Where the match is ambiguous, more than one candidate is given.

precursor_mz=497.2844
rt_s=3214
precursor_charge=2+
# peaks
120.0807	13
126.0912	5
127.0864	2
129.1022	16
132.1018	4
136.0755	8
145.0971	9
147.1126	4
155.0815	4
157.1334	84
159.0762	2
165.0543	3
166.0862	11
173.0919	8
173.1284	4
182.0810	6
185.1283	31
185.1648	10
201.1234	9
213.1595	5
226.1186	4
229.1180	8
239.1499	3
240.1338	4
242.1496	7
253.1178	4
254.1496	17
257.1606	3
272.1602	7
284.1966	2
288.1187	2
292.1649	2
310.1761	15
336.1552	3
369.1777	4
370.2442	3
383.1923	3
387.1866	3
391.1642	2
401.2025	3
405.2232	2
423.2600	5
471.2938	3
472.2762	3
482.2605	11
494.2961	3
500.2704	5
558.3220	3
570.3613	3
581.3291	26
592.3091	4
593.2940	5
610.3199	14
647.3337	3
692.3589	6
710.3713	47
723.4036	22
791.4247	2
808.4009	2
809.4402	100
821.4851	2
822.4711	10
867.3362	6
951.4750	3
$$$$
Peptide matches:
1) AIVESALYK (almost certain)
Mass error: -0.0 ppm
Precursor neutral mass: 992.554 Da
Assignments: 147.11 = y1 +K; 310.18 = y2 +Y; 423.26 = y3 +L; 494.30 = y4 +A; 581.33 = y5 +S; 710.37 = y6 +E; 809.44 = y7 +V; 405.22 = y7^2+; 185.13 = b2 +AI; 284.20 = b3 +V; 500.27 = b5 +ES; 129.10 = y1-18; 292.16 = y2-18; 692.36 = y6-18; 791.42 = y7-18; 482.26 = b5-18; 157.13 = a2; 472.28 = a5; 159.08 = int SA; 185.16 = int IV-28; 201.12 = int VE-28; 213.16 = int IV; 229.12 = int VE; 288.12 = int ESA; 387.19 = int VESA; 401.20 = int ESAL; 136.08 = Imm-Y
Likely also present: ATVLQKTSF, 2+, precursor 497.78. Ions: 166.09 = y1; 173.09 = b2; 253.12 = y2; 272.16 = b3; 610.32 = y5; 723.40 = y6; 822.47 = y7

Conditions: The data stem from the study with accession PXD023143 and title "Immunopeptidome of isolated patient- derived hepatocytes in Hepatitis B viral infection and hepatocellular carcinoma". Sample from Homo sapiens. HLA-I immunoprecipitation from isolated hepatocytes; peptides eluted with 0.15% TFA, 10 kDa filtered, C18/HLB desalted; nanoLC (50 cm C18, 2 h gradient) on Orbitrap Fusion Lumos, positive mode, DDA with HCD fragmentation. Conditions of this sample: extract: HLA-I bound peptides (immunoprecipitation). No enzymatic digestion preceded the measurement of these peptides. MS instrument: Orbitrap Fusion Lumos | fragmentation: HCD.